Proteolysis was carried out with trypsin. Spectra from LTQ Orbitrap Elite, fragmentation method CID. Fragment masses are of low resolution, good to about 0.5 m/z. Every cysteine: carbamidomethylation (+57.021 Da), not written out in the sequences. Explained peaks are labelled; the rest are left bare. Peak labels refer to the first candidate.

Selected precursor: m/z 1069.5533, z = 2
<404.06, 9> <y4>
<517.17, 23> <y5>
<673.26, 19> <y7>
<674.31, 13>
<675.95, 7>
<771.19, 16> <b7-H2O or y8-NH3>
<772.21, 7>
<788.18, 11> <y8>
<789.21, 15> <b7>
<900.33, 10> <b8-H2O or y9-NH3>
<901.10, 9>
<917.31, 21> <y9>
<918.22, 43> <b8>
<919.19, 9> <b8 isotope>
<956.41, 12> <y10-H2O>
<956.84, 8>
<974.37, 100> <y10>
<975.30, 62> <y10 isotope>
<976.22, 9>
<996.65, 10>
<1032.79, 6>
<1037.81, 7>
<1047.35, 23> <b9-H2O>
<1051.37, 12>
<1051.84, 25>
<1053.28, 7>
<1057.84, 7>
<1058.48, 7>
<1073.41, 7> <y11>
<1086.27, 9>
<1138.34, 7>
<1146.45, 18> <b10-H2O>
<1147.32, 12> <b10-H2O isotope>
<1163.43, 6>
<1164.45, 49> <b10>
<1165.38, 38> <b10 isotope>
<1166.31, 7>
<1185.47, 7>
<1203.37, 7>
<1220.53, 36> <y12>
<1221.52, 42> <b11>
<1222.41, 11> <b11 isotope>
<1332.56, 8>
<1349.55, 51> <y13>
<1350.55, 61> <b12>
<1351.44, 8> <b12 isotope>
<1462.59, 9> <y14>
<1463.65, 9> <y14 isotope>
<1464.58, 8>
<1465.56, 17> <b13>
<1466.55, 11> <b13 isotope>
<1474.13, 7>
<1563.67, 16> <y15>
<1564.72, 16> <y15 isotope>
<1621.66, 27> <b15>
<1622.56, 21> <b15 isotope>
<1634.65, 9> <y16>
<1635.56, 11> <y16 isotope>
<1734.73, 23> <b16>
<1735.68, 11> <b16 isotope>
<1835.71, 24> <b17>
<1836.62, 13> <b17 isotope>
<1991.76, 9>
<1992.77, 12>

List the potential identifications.
EFQVATLEFVGEDGVLTGVK
Estimated probability: 0.99
Other contenders: nothing close

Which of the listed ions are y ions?
y4, y5, y7, y8, y9, y10, y11, y12, y13, y14, y15 and y16.